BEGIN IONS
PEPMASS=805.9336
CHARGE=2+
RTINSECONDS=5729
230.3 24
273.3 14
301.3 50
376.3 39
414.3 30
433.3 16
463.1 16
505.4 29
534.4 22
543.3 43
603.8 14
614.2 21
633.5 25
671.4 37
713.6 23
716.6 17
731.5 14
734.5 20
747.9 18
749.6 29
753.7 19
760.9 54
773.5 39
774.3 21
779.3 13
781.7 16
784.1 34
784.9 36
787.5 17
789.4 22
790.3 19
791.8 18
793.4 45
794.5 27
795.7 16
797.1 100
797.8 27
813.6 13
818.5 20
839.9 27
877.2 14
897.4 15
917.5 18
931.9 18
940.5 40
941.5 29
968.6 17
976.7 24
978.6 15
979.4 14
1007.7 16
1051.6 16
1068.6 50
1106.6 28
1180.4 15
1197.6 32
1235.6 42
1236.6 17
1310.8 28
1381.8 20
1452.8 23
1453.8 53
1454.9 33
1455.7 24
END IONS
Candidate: [+229.1629]-AIEQFC[+57.0215]QEK[+229.1629] [confident, 99%]
Monoisotopic mass: 1609.8540 Da | Precursor mass error: -0.8 ppm | Intensity explained: 45% | Bond coverage: 8 of 8 | Organism: Homo sapiens | Measured neutral mass: 1609.853 Da | Order taken from the database: none
Annotation:
ion	m/z
a1	273.3
b1	301.3
y1	376.3
b2	414.3
y2	505.4
b3	543.3
y3	633.5
b4	671.4
y4	793.4
y4 isotope	794.5
p-H2O++	797.1
b5	818.5
y5	940.5
y5 isotope	941.5
b6	978.6
y6-NH3	1051.6
y6	1068.6
b7	1106.6
y7	1197.6
b8	1235.6
b8 isotope	1236.6
y8	1310.8

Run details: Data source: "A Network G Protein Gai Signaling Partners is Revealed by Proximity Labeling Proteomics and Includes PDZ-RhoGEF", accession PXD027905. Organism(s): Homo sapiens. Proteins were proteolysed with trypsin. Instrument and fragmentation method: Orbitrap Fusion, CID. The fragment scans are low resolution (about ±0.5 m/z).